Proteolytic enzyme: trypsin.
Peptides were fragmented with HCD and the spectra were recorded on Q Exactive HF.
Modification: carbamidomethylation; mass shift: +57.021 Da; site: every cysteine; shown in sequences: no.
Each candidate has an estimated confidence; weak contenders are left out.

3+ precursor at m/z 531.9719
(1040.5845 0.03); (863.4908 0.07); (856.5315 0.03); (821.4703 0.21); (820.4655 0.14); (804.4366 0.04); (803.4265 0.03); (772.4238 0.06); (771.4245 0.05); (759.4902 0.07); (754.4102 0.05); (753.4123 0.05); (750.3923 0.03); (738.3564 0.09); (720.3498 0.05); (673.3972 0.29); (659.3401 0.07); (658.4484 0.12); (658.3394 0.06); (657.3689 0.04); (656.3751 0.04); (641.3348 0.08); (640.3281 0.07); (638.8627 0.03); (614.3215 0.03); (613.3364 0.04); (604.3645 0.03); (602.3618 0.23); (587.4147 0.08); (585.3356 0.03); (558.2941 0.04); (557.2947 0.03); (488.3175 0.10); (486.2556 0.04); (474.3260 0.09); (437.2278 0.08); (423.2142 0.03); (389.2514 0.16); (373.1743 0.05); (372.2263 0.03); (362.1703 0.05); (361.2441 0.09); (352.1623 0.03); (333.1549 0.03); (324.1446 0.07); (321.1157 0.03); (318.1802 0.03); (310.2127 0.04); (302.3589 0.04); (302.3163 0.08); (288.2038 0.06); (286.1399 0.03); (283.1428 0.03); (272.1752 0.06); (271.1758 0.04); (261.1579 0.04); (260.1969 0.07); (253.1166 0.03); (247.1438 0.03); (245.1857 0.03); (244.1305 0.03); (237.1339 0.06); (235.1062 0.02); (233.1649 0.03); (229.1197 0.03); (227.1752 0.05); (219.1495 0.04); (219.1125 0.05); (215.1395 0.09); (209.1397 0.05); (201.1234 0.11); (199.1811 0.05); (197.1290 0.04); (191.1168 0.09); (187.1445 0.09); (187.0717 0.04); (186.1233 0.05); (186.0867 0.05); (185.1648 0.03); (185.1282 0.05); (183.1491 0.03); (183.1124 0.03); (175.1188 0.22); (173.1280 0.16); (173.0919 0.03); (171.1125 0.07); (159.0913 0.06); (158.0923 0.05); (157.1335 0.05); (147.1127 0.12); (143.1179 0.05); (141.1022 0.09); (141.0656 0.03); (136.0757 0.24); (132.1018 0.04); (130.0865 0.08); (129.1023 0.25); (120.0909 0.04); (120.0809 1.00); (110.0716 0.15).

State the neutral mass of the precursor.
M = (m/z − 1.00728) × 3 = 1592.894 Da.

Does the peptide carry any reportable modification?
None.

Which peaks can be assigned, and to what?
y1 +K at 147.1127, y2 +L at 260.1969, y3 +T at 361.2441, y4 +L at 474.3260, y5 +L at 587.4147, y6 +A at 658.4484, y7 +T at 759.4902, b3 +IWH at 437.2278, b6 +VDS at 738.3564, y1-H2O at 129.1023, y1-NH3 at 130.0865, y12-H2O++ at 638.8627, b6-H2O at 720.3498, a2 at 272.1752, imm H at 110.0716, imm W at 159.0913

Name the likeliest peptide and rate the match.
IWHVDSPTALLTLK
Chance of being right: 99%
Probably co-isolated: DKELATIFANVTIR (3+, m/z 530.97): y1 at 175.1188, b2 at 244.1305, y2 at 288.2038, b3 at 373.1743, y3 at 389.2514, b4 at 486.2556, y4 at 488.3175, b5 at 557.2947, y5 at 602.3618, b6 at 658.3394, y6 at 673.3972, b7 at 771.4245, y7 at 820.4655